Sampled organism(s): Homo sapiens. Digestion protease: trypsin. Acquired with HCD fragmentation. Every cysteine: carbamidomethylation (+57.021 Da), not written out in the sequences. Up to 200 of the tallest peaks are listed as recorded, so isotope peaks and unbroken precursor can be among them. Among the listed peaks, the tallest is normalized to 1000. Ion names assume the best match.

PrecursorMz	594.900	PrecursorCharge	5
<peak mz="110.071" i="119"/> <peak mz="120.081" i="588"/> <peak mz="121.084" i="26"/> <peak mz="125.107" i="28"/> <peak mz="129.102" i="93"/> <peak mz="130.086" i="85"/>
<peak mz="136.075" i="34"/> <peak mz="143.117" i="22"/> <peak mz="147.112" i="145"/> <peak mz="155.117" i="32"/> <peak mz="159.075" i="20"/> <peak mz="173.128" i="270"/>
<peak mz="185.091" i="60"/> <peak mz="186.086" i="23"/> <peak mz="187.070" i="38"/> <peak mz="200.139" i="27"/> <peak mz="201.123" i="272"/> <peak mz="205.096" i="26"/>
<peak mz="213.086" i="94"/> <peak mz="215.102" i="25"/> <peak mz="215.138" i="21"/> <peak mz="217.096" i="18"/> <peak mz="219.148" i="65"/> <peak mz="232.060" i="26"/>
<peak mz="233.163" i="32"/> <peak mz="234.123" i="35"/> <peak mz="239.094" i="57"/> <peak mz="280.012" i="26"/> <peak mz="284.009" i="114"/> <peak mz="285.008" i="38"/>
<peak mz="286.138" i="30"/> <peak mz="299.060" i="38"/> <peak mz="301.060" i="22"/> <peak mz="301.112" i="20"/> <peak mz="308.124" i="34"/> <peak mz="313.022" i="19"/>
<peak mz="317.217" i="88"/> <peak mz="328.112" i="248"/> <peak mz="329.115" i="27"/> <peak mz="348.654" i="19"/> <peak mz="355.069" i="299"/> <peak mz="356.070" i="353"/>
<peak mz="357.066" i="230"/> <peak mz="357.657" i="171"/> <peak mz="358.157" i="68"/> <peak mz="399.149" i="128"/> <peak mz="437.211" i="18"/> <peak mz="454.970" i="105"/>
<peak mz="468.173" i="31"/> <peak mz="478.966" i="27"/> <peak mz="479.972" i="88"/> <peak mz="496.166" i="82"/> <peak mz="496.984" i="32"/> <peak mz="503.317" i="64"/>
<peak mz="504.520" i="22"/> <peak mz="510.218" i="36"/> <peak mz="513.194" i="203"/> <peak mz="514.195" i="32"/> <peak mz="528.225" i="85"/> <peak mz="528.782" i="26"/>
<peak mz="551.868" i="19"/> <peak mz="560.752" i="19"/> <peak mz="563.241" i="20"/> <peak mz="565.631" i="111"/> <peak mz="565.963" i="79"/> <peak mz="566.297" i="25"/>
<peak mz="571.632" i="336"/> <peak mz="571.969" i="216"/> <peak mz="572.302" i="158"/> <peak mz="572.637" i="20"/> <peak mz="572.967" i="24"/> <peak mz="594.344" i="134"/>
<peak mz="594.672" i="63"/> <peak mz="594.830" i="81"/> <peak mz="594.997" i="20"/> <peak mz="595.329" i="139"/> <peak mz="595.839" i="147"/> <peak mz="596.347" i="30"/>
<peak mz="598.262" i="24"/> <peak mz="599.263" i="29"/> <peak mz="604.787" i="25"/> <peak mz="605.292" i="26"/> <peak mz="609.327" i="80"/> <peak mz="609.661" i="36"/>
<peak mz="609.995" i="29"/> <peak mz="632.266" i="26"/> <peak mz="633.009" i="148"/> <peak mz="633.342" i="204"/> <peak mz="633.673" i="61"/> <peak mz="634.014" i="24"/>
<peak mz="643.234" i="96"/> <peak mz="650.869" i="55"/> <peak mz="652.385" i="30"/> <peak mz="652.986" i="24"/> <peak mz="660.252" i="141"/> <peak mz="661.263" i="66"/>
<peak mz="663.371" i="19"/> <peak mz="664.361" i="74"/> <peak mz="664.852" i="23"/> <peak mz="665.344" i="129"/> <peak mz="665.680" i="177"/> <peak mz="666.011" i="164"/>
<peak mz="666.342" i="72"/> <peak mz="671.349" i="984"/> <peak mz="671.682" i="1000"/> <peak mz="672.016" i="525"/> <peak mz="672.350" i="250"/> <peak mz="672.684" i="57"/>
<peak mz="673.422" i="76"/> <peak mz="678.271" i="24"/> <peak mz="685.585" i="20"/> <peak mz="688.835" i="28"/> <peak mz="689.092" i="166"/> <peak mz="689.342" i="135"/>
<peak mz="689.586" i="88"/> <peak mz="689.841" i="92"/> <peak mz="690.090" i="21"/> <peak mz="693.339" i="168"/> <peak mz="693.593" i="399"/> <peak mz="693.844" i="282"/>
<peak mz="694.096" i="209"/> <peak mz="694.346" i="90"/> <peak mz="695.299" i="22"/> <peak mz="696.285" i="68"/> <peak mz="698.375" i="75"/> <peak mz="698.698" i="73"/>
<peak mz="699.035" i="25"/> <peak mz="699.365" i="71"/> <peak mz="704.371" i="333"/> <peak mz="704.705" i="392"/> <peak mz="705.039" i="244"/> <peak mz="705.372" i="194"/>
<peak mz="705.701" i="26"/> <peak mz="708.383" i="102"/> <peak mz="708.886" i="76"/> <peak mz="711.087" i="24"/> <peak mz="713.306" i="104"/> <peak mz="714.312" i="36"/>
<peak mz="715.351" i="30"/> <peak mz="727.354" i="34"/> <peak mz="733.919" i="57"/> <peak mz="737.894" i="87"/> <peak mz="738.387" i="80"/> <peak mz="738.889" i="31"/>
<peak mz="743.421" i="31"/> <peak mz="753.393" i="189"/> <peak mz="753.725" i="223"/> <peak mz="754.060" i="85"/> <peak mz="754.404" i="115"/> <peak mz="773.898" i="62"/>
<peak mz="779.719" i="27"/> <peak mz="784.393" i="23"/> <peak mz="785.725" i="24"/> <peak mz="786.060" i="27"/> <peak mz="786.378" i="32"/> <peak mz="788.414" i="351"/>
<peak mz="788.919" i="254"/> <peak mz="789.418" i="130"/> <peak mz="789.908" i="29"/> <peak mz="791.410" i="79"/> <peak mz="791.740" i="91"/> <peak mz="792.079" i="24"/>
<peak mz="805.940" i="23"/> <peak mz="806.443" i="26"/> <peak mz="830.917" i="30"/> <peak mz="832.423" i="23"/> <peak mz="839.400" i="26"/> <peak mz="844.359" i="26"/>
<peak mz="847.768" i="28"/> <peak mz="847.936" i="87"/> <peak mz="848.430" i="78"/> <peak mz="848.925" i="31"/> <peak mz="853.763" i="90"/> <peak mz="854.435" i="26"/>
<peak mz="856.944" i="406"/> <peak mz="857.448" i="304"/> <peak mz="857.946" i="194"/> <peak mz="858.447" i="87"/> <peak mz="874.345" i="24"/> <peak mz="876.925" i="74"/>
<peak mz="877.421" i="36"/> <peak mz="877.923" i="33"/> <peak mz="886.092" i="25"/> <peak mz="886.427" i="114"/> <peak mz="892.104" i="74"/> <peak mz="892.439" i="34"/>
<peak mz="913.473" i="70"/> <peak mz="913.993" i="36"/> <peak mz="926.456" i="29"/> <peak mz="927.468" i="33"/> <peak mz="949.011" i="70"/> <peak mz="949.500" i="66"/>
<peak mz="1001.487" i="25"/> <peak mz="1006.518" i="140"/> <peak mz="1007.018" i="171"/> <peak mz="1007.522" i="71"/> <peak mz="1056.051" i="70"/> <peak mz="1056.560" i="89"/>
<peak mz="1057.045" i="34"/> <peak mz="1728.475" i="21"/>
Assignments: y1 +K = 147.112; y3 +GI = 317.217; y5 +SV = 503.317; y7 +GL = 673.422; y12++ = 664.361; y13++ +F = 737.894; y14++ +T = 788.414; y15++ +H = 856.944; y15+++ = 571.632; y16+++ +I = 609.327; y17++ +A = 949.011; y17+++ = 633.009; y18++ +D = 1006.518; y18+++ = 671.349; y19++ +V = 1056.051; y19+++ = 704.371; y20+++ +F = 753.393; y21+++ +N = 791.410; b2 +LS = 201.123; b5 +PDD = 528.225; b6 +A = 599.263; b7 +N = 713.306; y1-H2O = 129.102; y1-NH3 = 130.086; y15-H2O++ = 847.936; b5-H2O = 510.218; b7-H2O = 695.299; b7-NH3 = 696.285; a2 = 173.128; internal DA-CO = 159.075; internal SP = 185.091; internal AN = 186.086; internal DA = 187.070; internal PD = 213.086; internal VD = 215.102; internal VDA = 286.138; internal DAN = 301.112; internal PDD = 328.112; internal PDDA = 399.149; internal DAIH = 437.211; internal PDDAN = 513.194; imm. H = 110.071; imm. F = 120.081; imm. F isotope = 121.084; internal PDD isotope = 329.115; internal PDDAN isotope = 514.195; y15+++ isotope = 571.969; y15+++ 2nd isotope = 572.302; y15+++ 3rd isotope = 572.637; y16+++ isotope = 609.661; y16+++ 2nd isotope = 609.995; y17+++ isotope = 633.342; y17+++ 2nd isotope = 633.673; y18+++ isotope = 671.682; y18+++ 2nd isotope = 672.016; y18+++ 3rd isotope = 672.350; y19+++ isotope = 704.705; y19+++ 2nd isotope = 705.039; y19+++ 3rd isotope = 705.372; b7 isotope = 714.312; y20+++ isotope = 753.725; y20+++ 2nd isotope = 754.060; y14++ isotope = 788.919; y14++ 2nd isotope = 789.418; y21+++ isotope = 791.740; y21+++ 2nd isotope = 792.079; y15-H2O++ isotope = 848.430; y15-H2O++ 2nd isotope = 848.925; y15++ isotope = 857.448; y15++ 2nd isotope = 857.946; y15++ 3rd isotope = 858.447; y18++ isotope = 1007.018; y18++ 2nd isotope = 1007.522; y19++ isotope = 1056.560
Candidates, best first:
  LSPDDANFVDAIHTFTREHMGLSVGIK: very high, 99%
Mods: none
Theoretical neutral mass: 2969.4705 Da
Matched intensity: 59%
Bonds covered: 16 of 26
From protein: Hepatic triacylglycerol lipase (LIPC, P11150)
Location: 209-235
Residues whose order the peaks leave open: L1-S2, P3-D5, T16-M20, G21-L22, S23-V24, G25-I26